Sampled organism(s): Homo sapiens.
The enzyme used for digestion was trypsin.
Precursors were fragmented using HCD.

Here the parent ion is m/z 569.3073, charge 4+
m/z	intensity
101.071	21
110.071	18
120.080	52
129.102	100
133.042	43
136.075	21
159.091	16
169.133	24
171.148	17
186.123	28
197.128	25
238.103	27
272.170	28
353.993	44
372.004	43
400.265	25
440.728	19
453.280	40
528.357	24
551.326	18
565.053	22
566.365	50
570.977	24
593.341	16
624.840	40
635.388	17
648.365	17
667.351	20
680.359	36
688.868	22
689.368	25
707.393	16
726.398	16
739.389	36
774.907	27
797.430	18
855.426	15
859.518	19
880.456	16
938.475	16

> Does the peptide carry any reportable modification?
Yes, it has carbamidomethylation on C7 and oxidation on M11.

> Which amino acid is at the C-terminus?
R, that is, arginine.

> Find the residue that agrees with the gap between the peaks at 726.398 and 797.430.
Subtraction gives 71.032, which matches the residue mass of alanine (A) (71.037).

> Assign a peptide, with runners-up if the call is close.
AGKPVIC(+57.02)ATQM(+15.99)LESMIKKPR
Assignment confidence: almost certain, 98%

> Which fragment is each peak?
b3-H2O^2 at 120.080 | b6 at 566.365 | imm. C(cam) at 133.042 | b5 at 453.280 | y10^2 at 624.840 | y12^2 at 739.389 | y11-NH3^2 at 680.359 | y2 at 272.170 | internal-GK at 186.123 | y13^2 at 774.907 | internal-PV at 197.128 | y3 at 400.265 | y11^2 iso1 at 689.368 | internal-PV-CO at 169.133 | y4 at 528.357 | y11^2 at 688.868 | precursor-NH3^4 at 565.053 | a2 at 101.071 | y7 at 859.518 | y9^2 at 551.326 | b8 at 797.430 | y12-CH4SO^2 at 707.393 | b7 at 726.398 | b9-H2O at 880.456

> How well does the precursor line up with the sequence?
Expected m/z 569.3087; deviation -2.5 ppm.

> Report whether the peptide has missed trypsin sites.
missed=1; after K17.